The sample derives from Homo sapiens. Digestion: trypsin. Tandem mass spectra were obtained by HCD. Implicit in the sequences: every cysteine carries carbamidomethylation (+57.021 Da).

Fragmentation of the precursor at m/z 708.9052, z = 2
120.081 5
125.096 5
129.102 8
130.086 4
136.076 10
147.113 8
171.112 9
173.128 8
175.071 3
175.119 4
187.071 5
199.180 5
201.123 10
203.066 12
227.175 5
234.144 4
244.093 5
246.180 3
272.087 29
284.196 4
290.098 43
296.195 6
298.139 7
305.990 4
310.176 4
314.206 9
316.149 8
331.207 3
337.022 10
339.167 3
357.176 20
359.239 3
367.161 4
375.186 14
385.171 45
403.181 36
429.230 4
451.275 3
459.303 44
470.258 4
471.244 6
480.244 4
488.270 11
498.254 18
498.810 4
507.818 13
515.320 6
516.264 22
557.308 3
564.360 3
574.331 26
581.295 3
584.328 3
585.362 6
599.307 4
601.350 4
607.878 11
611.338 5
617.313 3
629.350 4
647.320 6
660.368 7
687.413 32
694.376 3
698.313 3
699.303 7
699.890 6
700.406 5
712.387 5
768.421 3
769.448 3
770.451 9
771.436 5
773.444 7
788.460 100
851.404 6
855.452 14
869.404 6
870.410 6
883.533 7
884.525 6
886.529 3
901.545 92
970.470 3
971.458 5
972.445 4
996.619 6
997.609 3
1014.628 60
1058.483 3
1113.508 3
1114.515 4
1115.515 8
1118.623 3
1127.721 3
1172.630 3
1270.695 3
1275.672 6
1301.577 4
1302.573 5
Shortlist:
1. SDSILLTLDGRVK, 99%
Molecular formula: C61H109N17O21
Theoretical neutral mass: 1415.7984 Da
Error: -1.8 ppm
Protein: Serine/threonine-protein kinase PAK 6 (PAK6, Q9NQU5)
Taxon: Homo sapiens
Observed mass: 1415.796 Da
Residues whose order the peaks leave open: S1-D2, G10-R11
Ions assigned: 147.113 = y1, 246.180 = y2, 459.303 = y4, 574.331 = y5, 687.413 = y6, 788.460 = y7, 901.545 = y8, 451.275 = y8²⁺, 1014.628 = y9, 507.818 = y9²⁺, 1127.721 = y10, 564.360 = y10²⁺, 607.878 = y11²⁺, 203.066 = b2, 290.098 = b3, 403.181 = b4, 516.264 = b5, 629.350 = b6, 1270.695 = b12, 129.102 = y1-H2O, 130.086 = y1-NH3, 557.308 = y5-NH3, 770.451 = y7-H2O, 771.436 = y7-NH3, 883.533 = y8-H2O, 884.525 = y8-NH3, 996.619 = y9-H2O, 997.609 = y9-NH3, 498.810 = y9-H2O²⁺, 272.087 = b3-H2O, 385.171 = b4-H2O, 498.254 = b5-H2O, 611.338 = b6-H2O, 712.387 = b7-H2O, 175.071 = a2, 375.186 = a4, 488.270 = a5, 601.350 = a6, 173.128 = int. SI-CO, 199.180 = int. IL-CO, 201.123 = int. SI, 227.175 = int. IL, 296.195 = int. SIL-H2O, 298.139 = int. DSI-H2O, 314.206 = int. SIL, 316.149 = int. DSI, 429.230 = int. DSIL